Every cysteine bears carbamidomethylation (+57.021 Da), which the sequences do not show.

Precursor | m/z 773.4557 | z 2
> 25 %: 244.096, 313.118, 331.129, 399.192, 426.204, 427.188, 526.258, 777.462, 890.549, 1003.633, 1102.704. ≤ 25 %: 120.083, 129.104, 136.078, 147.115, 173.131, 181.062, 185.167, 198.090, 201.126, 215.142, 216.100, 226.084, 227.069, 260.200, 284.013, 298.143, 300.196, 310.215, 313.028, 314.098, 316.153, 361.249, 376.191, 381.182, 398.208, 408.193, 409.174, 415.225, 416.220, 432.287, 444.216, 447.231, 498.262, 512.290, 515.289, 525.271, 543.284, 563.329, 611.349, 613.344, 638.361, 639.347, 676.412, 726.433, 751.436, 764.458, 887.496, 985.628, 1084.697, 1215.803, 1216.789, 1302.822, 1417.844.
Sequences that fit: {"QDSLVILTIMATLK": 0.99}
Mods: none
Monoisotopic mass: 1544.8848 Da
Error: +7.8 ppm
Intensity explained: 79%
From protein: Transmembrane protein 106C (TMEM106C, Q9BVX2)
Organism: Homo sapiens
Peaks accounted for: 129.104 (y1-H2O), 147.115 (y1), 173.131 (int. SL-CO), 201.126 (int. SL), 215.142 (int. LT), 216.100 (a2), 226.084 (b2-H2O), 227.069 (b2-NH3), 244.096 (b2), 260.200 (y2), 298.143 (int. DSL-H2O), 300.196 (int. SLV), 313.118 (b3-H2O), 314.098 (b3-NH3), 316.153 (int. DSL), 331.129 (b3), 361.249 (y3), 415.225 (int. DSLV), 416.220 (a4), 426.204 (b4-H2O), 427.188 (b4-NH3), 432.287 (y4), 444.216 (b4), 515.289 (a5), 525.271 (b5-H2O), 526.258 (b5-NH3), 543.284 (b5), 563.329 (y5), 638.361 (b6-H2O), 639.347 (b6-NH3), 676.412 (y6), 764.458 (p-H2O^2), 777.462 (y7), 890.549 (y8), 985.628 (y9-H2O), 1003.633 (y9), 1084.697 (y10-H2O), 1102.704 (y10), 1302.822 (y12), 1417.844 (y13)

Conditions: The sample under study is from Homo sapiens. Digestion of the proteins employed trypsin. Tandem mass spectra were obtained by HCD.